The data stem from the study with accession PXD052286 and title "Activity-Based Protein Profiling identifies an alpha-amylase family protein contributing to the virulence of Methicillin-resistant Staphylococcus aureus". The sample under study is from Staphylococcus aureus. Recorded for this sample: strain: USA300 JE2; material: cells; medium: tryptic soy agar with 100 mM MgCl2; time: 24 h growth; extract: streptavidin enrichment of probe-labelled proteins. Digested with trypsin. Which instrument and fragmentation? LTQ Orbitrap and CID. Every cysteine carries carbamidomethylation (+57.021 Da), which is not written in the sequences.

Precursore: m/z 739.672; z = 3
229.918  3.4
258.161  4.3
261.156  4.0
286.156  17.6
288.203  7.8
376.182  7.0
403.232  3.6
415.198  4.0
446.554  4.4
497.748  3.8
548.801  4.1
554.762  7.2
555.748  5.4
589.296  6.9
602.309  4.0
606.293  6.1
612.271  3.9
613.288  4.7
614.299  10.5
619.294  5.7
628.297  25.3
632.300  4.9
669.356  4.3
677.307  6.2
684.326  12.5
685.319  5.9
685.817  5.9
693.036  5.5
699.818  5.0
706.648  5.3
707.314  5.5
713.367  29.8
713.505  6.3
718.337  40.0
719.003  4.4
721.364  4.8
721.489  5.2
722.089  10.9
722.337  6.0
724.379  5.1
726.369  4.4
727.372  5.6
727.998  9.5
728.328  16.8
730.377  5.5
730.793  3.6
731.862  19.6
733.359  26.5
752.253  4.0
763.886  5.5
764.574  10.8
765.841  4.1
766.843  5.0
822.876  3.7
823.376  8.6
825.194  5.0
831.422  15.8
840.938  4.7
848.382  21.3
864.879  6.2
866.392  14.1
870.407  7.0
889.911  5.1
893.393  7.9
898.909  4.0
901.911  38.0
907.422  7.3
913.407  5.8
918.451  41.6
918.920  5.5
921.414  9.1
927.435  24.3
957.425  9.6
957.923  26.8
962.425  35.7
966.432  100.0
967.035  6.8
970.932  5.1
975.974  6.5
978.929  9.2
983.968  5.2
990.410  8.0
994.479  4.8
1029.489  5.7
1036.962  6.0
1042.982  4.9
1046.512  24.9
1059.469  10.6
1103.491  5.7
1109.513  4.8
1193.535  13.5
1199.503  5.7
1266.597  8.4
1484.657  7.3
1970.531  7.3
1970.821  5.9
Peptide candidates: {"VWEASGHLNNFNDPM[Oxidation]IDNK": 0.99}
Elemental formula: C96H141N27O32S | Theoretical neutral mass: 2215.9957 Da | Source protein: Glycine--tRNA ligase (glyQS, P67034) | Residues whose order the peaks leave open: G6-N9, P14-M15, N18-K19
Fragment ions: y17++ 966.432; p-CH4SO+++ 718.337; y16++ 901.911; y8 962.425; y17-NH3++ 957.923; y6 733.359; b11++ 628.297; y7 848.382; b2 286.156; y15++ 866.392; y18++ 1059.469; y17-H2O++ 957.425; b17++ 978.929; b16++ 921.414; y16-NH3++ 893.393; b13 1484.657; b10++ 554.762; y3 376.182; b15++ 864.879; b12++ isotope 685.817; b12++ 685.319; b11-H2O++ 619.294; y18+++ 706.648; b9 994.479; a2 258.161; y6-CH4SO 669.356; b3 415.198; y2 261.156; y10++ 612.271; y14++ 822.876